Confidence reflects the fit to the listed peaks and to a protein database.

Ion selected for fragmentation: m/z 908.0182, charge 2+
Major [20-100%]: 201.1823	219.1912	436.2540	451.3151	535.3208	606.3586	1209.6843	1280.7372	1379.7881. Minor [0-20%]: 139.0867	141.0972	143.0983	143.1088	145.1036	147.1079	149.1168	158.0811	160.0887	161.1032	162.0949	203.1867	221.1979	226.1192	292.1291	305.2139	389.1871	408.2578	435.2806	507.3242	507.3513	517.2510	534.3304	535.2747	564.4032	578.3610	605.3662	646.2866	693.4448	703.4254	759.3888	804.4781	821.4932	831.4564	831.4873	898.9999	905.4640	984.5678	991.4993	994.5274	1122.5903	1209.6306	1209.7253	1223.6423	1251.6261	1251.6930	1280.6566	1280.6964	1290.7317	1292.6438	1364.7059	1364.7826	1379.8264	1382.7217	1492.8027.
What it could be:
- (+304.21)-MVAPQYQELK(+304.21) [99%]
Modifications: an iTRAQ 8-plex tag on the N-terminus and an iTRAQ 8-plex tag on K10 | Backbone bonds with an ion: 9 of 9 | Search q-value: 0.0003 | Observed mass: 1814.022 Da
Assignments: y(1) (451.3151) | y(2) (564.4032) | y(3) (693.4448) | y(4) (821.4932) | y(5) (984.5678) | y(7) (1209.6843) | y(8) (1280.6964) | y(9) (1379.7881) | b(1) (436.2540) | b(2) (535.3208) | b(3) (606.3586) | b(4) (703.4254) | b(5) (831.4564) | b(6) (994.5274) | b(7) (1122.5903) | b(8) (1251.6261) | b(9) (1364.7059) | y(4)-NH3 (804.4781) | a(1) (408.2578) | a(2) (507.3242) | a(3) (578.3610) | a(8) (1223.6423) | precursor-H2O++ (898.9999) | internal PQ (226.1192) | internal QY (292.1291) | internal PQYQE (646.2866) | tag ion (305.2139)

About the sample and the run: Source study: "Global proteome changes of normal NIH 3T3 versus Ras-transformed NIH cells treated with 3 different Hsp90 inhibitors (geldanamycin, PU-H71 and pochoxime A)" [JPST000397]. Derived from Mus musculus. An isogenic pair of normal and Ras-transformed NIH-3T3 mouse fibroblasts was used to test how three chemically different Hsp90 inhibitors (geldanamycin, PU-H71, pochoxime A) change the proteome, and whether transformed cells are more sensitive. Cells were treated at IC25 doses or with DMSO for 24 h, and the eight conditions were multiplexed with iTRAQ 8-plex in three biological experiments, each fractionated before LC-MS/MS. Recorded for this sample: material: cultured fibroblast cells; time: 24 h treatment; medium: DMEM with 10% fetal bovine serum; mixed in run: normal NIH-3T3 and Ras-transformed NIH-3T3 cells treated with vehicle (DMSO), geldanamycin, PU-H71 or pochoxime A. Enzyme used for proteolysis: trypsin. The data come from TripleTOF 5600.